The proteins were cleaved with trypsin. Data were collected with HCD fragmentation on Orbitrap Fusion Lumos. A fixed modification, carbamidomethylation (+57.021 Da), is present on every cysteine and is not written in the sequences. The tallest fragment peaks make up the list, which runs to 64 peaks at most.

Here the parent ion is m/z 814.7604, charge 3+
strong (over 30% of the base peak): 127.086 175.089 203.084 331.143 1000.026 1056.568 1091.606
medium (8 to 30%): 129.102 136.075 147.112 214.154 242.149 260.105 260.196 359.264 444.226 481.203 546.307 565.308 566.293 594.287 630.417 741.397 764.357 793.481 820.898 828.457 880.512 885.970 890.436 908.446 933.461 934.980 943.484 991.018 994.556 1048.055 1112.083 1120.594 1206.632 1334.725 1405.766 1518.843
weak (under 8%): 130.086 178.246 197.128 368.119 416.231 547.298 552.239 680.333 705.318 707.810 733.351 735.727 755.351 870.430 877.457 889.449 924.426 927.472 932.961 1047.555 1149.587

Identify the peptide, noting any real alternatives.
AMQIIDN[Deamidated]HLAKDPNSYSALVLK
How sure: 99%

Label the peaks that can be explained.
331.143 -> b3 | 1091.606 -> y10 | 175.089 -> a2 | 1000.026 -> y18²⁺ | 1056.568 -> y19²⁺ | 203.084 -> b2 | 828.457 -> y15²⁺ | 1206.632 -> y11 | 129.102 -> y1-H2O | 943.484 -> y17²⁺ | 260.196 -> y2 | 444.226 -> b4 | 147.112 -> y1 | 885.970 -> y16²⁺ | 359.264 -> y3 | 1405.766 -> y13 | 260.105 -> internal MQ | 214.154 -> internal QI-CO | 880.512 -> y8 | 1334.725 -> y12 | 1112.083 -> y20-NH3²⁺ | 630.417 -> y6 | 991.018 -> y18-H2O²⁺ | 1120.594 -> y20²⁺ | 1518.843 -> y14 | 1048.055 -> y19-NH3²⁺ | 242.149 -> internal QI | 793.481 -> y7 | 481.203 -> internal IDN[Deamidated]H | 136.075 -> Imm-Y | 994.556 -> y9 | 546.307 -> y10²⁺ | 1047.555 -> y19-H2O²⁺ | 368.119 -> internal DN[Deamidated]H | 416.231 -> a4 | 130.086 -> y1-NH3 | 924.426 -> b8 | 877.457 -> y16-NH3²⁺

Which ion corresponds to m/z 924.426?
Identity of m/z 924.426: b8 - the first 8 residues (AMQIIDNH), charge 1+.

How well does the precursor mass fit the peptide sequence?
Calculation gives m/z 814.7614, hence an error of -1.3 ppm.